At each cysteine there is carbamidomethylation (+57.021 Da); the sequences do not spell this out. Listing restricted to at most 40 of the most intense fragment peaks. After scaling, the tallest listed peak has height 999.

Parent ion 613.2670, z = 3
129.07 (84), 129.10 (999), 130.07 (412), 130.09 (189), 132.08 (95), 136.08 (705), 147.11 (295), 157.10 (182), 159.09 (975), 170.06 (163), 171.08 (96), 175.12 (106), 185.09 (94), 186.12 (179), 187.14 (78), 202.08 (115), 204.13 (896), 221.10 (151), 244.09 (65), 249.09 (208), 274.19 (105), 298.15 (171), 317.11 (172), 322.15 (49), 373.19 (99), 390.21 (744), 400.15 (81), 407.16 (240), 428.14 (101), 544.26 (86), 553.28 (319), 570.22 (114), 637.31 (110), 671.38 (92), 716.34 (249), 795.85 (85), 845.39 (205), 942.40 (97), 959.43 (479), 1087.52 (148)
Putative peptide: M[Oxidation]TSNDWKNEYYWGK [very strong, 99%]
Monoisotopic mass: 1836.7777 Da | Explained intensity: 81% | Bond coverage: 10 of 13 | From protein: Alpha-2-macroglobulin (DPMN_107739, A0A9D4K7I7) | Measured neutral mass: 1836.779 Da
Marked peaks:
mz,ion
129.10,y1-H2O
159.09,imm(W)
204.13,y2
390.21,y3
136.08,imm(Y)
959.43,y7
553.28,y4
147.11,y1
716.34,y5
407.16,internal-NEY
249.09,b2
845.39,y6
130.09,y1-NH3
186.12,y2-H2O
317.11,internal-SND
221.10,a2
1087.52,y8
202.08,internal-SN
570.22,internal-NEYY
637.31,y9(2+)
373.19,y3-NH3
942.40,y7-NH3
185.09,b2-CH4SO
544.26,y8(2+)
244.09,internal-NE

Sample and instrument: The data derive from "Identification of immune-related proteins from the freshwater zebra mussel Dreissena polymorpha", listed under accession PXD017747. The sample is from Dreissena polymorpha. Digest: trypsin. Acquired on Q Exactive HF.